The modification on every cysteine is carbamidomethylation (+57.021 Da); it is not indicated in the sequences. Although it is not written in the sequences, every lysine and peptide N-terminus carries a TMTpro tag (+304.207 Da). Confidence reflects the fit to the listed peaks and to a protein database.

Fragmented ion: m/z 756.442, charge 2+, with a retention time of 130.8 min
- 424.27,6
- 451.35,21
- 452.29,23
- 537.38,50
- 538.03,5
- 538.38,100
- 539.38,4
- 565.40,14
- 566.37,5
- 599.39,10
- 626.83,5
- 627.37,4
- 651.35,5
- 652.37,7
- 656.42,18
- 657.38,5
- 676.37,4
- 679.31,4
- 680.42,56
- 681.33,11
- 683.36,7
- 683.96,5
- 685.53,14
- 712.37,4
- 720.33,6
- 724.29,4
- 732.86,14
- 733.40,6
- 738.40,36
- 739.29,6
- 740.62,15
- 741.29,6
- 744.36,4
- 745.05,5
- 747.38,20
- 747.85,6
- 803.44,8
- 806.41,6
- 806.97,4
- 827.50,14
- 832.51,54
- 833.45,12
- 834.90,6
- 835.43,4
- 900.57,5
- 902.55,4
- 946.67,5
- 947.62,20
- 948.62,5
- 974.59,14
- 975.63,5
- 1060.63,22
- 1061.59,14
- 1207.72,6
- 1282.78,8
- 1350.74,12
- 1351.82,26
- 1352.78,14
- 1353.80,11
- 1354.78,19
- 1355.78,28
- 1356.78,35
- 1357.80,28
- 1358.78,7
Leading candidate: FLDFFSK
Certainty: very high, 99%
Chemical formula: C62[13C]14H112N10[15N]4O17 | Bonds covered: 6 of 6 | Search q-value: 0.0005 | Species: Homo sapiens
Interpreted peaks: 451.35 y1; 538.38 y2; 685.53 y3; 832.51 y4; 947.62 y5; 1060.63 y6; 452.29 b1; 565.40 b2; 680.42 b3; 827.50 b4; 974.59 b5; 424.27 a1; 537.38 a2; 652.37 a3; 747.38 precursor-H2O++; 539.38 y2 iso1; 566.37 b2 iso1; 681.33 b3 iso1; 833.45 y4 iso1; 948.62 y5 iso1; 975.63 b5 iso1

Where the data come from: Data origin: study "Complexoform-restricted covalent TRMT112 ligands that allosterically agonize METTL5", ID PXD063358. Species sampled: Homo sapiens. Recorded for this sample: strain: Ramos; material: cells; extract: streptavidin enrichment of probe-labelled proteins (protein-directed ABPP); method: TMT multiplex, MS3, Orbitrap; multiplexed conditions: DMSO or competitors FWG-1A, FWG-1B, FWG-2A, FWG-2B (50 µM, 3 h) followed by alkyne probes FWG-3A, FWG-3B, FWG-4A, FWG-4B (10 µM, 1 h); fraction: 01. Protein digestion was performed with trypsin. Fragmentation used: CID. The fragment scans are low resolution (about ±0.5 m/z).